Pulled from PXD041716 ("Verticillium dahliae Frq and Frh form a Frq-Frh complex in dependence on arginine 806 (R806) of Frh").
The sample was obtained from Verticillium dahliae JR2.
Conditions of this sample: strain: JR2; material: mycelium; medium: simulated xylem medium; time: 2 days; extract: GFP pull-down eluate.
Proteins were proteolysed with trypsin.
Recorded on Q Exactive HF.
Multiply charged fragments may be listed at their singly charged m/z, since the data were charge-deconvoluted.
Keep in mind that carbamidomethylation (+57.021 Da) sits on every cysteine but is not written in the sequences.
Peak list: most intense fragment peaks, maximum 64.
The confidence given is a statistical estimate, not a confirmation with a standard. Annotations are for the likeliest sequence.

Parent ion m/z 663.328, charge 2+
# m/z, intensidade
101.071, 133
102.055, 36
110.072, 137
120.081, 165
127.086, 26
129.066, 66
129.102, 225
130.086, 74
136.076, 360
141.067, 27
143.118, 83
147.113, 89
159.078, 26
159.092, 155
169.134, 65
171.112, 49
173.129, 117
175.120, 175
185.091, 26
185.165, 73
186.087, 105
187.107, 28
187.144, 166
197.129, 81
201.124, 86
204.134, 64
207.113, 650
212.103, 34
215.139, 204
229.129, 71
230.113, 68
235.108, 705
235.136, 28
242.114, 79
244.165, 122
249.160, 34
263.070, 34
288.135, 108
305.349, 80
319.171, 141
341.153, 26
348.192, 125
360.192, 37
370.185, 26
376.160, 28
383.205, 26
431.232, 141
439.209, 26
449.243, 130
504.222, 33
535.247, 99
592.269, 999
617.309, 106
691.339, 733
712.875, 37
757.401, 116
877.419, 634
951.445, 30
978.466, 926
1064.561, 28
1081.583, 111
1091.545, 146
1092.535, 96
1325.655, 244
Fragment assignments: 102.06: E immonium, 136.08: Y immonium, 159.09: W immonium, 175.12: y1, 187.14: IT-CO internal, 197.13: IT-H2O internal, 207.11: a2, 215.14: IT internal, 235.11: b2, 288.14: TW internal, 319.17: y3, 348.19: b3, 431.23: b4-H2O, 439.21: y8^2, 449.24: b4, 535.25: y5, 592.27: y6, 617.31: b5-H2O, 691.34: y7, 877.42: y8, 978.47: y9, 1091.55: y10, 1325.66: prec
Match: AYITWVGSEGSR
Assignment confidence: near certain
Elemental formula: C59H88N16O19
Share of listed intensity explained: 72%
Bond coverage: 8 of 11
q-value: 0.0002
Neutral mass: 1324.641 Da
Order not shown by the fragments: A1-Y2, S8-E9, G10-S11